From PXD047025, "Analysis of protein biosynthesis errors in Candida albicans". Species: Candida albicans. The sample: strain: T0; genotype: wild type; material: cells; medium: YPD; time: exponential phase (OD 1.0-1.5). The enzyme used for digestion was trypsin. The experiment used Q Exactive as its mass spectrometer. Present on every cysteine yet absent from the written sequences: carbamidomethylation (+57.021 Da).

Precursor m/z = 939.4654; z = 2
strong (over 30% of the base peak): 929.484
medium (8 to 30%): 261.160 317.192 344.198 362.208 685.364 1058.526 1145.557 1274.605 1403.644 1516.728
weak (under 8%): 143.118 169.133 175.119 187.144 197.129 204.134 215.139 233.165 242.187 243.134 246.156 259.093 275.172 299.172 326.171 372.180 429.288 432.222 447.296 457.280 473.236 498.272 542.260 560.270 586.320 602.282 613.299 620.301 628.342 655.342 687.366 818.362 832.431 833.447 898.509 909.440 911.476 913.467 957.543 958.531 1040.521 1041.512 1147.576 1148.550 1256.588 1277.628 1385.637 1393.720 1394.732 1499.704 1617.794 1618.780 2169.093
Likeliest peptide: FLTIEESEPFGPVDAAR - 0.99
PTMs: none; Molecular formula: C85H128N20O28; Theoretical neutral mass: 1876.9207 Da; Bond coverage: 14 of 16; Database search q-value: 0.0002; Species: Candida albicans; Neutral mass: 1876.916 Da; Residues the ladder does not order: F1-L2, P12-V13
Fragment ions:
internal-PV-CO: 169.133
y1: 175.119
internal-LT-CO: 187.144
internal-PV: 197.129
internal-LT: 215.139
a2: 233.165
internal-IE: 243.134
y2: 246.156
internal-EE: 259.093
b2: 261.160
y3: 317.192
b3-H2O: 344.198
b3: 362.208
y4: 432.222
b4-H2O: 457.280
internal-PFGPV: 498.272
b5-H2O: 586.320
internal-PFGPVD: 613.299
y6: 628.342
y7: 685.364
y8: 832.431
y9-H2O: 911.476
y9: 929.484
y10-H2O: 1040.521
y10: 1058.526
y11: 1145.557
y12-H2O: 1256.588
y12: 1274.605
y13-H2O: 1385.637
y13: 1403.644
y14-NH3: 1499.704
y14: 1516.728